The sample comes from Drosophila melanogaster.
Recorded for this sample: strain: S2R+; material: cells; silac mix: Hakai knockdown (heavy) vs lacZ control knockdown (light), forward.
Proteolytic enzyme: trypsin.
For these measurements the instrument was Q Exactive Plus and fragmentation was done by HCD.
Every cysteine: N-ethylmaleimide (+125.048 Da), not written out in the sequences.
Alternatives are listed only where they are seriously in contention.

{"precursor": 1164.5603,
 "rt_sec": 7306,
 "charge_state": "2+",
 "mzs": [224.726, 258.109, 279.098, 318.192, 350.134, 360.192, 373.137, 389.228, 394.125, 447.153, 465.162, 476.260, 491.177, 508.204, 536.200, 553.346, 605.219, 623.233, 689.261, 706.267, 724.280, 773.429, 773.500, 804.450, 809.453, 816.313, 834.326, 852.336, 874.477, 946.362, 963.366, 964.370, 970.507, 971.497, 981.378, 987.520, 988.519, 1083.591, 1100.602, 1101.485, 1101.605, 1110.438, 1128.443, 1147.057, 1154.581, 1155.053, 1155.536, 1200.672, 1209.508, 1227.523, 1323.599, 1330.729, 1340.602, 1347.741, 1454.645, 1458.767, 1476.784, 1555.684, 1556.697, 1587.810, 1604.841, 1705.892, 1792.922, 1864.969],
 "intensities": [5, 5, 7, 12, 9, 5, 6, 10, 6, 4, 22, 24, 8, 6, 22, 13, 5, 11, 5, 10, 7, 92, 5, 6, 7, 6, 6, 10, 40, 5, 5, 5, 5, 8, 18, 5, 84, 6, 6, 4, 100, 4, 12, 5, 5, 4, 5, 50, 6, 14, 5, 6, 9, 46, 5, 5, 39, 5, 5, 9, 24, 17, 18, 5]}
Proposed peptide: ADYDASTQEFVINTPSLSAYK[+8.0142], 0.99
Mods: a heavy SILAC label on K21 | Precursor mass error: +0.5 ppm | Cleavages seen: 15 of 20 | Measured neutral mass: 2327.106 Da | Residues whose order the peaks leave open: A1-Y3, P15-L17, Y20-K21
Annotation: 1101.605 y10; 773.429 y7; 988.519 y9; 1200.672 y11; 1347.741 y12; 874.477 y8; 1476.784 y13; 476.260 y4; 1604.841 y14; 536.200 b5; 465.162 b4; 981.378 b9; 1792.922 y16; 1705.892 y15; 1227.523 b11; 318.192 y2; 1128.443 b10; 623.233 b6; 852.336 b8; 389.228 y3; 706.267 b7-H2O; 1340.602 b12; 1587.810 y14-NH3; 350.134 b3; 971.497 y9-NH3; 279.098 internal-DY; 724.280 b7; 508.204 a5; 394.125 internal-DYD; 1083.591 y10-H2O; 1209.508 b11-H2O; 834.326 b8-H2O; 970.507 y9-H2O; 964.370 b9-H2O iso1; 258.109 internal-QE; 963.366 b9-H2O; 1556.697 b14 iso1; 1454.645 b13; 1458.767 y13-H2O; 1555.684 b14; 605.219 b6-H2O; 447.153 b4-H2O; 1110.438 b10-H2O